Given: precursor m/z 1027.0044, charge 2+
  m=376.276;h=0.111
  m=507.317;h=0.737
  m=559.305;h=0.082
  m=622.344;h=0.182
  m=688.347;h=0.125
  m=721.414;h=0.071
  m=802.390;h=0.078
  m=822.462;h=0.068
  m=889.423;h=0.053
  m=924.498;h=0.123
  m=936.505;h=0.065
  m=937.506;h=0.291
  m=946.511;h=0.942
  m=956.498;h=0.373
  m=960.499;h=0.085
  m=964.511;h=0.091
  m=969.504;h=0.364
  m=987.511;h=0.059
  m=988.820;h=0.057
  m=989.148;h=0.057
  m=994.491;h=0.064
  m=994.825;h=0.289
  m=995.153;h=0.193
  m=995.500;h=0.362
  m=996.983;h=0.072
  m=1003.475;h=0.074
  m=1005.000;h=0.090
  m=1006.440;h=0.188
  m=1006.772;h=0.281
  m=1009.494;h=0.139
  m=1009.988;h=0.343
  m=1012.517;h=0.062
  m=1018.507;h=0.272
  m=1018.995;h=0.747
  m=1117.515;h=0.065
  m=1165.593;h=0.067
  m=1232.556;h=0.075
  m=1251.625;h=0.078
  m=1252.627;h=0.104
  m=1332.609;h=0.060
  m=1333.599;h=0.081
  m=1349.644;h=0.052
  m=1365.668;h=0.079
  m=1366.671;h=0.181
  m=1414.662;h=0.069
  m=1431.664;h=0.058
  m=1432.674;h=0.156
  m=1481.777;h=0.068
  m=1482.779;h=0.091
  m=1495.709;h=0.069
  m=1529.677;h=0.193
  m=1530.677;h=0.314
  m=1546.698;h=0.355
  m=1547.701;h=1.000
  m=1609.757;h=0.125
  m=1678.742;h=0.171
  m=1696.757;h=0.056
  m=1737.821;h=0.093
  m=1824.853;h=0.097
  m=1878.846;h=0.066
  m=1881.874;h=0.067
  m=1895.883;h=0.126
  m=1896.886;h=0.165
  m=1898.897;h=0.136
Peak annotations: 376.276 -> y1 +K[+229.1629], 507.317 -> y2 +M, 622.344 -> y3 +D, 721.414 -> y4 +V, 822.462 -> y5 +T, 936.505 -> y6 +N, 1251.625 -> y9 +SNN, 1365.668 -> y10 +N, 559.305 -> b4, 688.347 -> b5 +E, 802.390 -> b6 +N, 889.423 -> b7 +S, 1003.475 -> b8 +N, 1117.515 -> b9 +N, 1332.609 -> b11 +NT, 1431.664 -> b12 +V, 1546.698 -> b13 +D, 1529.677 -> b13-NH3, 1252.627 -> y9 iso1, 1530.677 -> b13-NH3 iso1
ID: [+229.1629]-SGANENSNNNTVDMK[+229.1629] (near certain)
Mods: a TMT 6/10/11-plex tag on the N-terminus and a TMT 6/10/11-plex tag on K15
Formula: C76[13C]8H139N23[15N]2O32S
Calculated monoisotopic mass: 2051.9948 Da
Matched intensity: 26%
Cleavages seen: 11 of 14
From protein: 26S proteasome regulatory subunit RPN2, putative (PF3D7_1466300, Q8IKH3)
Protein positions: 1087-1101
Precursor neutral mass: 2051.994 Da
Order taken from the database: S1-N4

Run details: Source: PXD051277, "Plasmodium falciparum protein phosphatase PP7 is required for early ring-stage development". Sample organism: Plasmodium falciparum 3D7. Conditions of this sample: strain: 3D7 DiCre PP7-HA:loxP; material: schizonts (saponin-lysed parasite pellet); medium: RPMI 1640 with Albumax II in human erythrocytes; extract: SMOAC phosphopeptide enrichment, basic reversed-phase fractionation; tmt channels: vehicle (DMSO) vs rapamycin-induced PP7 disruption, 5 each; fraction: fraction 4. Cleaved with trypsin. Run on Orbitrap Eclipse, fragmented with CID.